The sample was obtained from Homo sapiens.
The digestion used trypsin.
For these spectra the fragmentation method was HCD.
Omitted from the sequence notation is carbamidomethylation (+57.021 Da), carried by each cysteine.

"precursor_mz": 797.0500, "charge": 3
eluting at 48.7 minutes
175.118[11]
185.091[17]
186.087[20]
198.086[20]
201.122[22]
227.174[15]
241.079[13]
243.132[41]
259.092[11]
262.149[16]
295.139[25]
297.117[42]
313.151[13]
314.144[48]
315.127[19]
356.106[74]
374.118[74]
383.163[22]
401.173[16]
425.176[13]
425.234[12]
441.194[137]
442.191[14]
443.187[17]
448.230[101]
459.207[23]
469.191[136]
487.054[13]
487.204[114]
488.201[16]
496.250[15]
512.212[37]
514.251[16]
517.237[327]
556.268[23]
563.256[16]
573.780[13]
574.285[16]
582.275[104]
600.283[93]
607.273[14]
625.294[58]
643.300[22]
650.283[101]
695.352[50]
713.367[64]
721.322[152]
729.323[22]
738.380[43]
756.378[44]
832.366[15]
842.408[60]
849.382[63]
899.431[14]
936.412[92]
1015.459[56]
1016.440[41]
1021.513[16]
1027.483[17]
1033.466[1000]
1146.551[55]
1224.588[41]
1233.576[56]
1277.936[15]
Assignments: y1 at 175.118, PS internal at 185.091, GQ internal at 186.087, SL internal at 201.122, II internal at 227.174, b2-H2O at 241.079, LE internal at 243.132, b2 at 259.092, y2 at 262.149, PSQ-H2O internal at 295.139, EGQ-H2O internal at 297.117, PSQ internal at 313.151, GQQ internal at 314.144, EGQ internal at 315.127, b3-H2O at 356.106, b3 at 374.118, GQQS internal at 401.173, EGQQ internal at 443.187, y3 at 448.230, a4 at 459.207, b4-H2O at 469.191, b4 at 487.204, y9++ at 517.237, y4 at 563.256, y10++ at 573.780, y10++ isotope at 574.285, b5-H2O at 582.275, b5 at 600.283, y5 at 650.283, b6-H2O at 695.352, b6 at 713.367, y6 at 721.322, y7-NH3 at 832.366, b7 at 842.408, y7 at 849.382, b8 at 899.431, y8 at 936.412, y9-H2O at 1015.459, y9-NH3 at 1016.440, b9 at 1027.483, y9 at 1033.466, y10 at 1146.551, b11-H2O at 1224.588, y11 at 1233.576
Best hit: EEDIILEGQQSLPSQASDWSR picked at isotope +1 (confidence 90%)
Formula: C101H158N28O39 | Calculated monoisotopic mass: 2387.1241 Da | Matched intensity: 85% | Bonds covered: 19 of 20 | Protein: Protein FAM171B (FAM171B, Q6P995) | Protein's organism: Homo sapiens | Residues the ladder does not order: none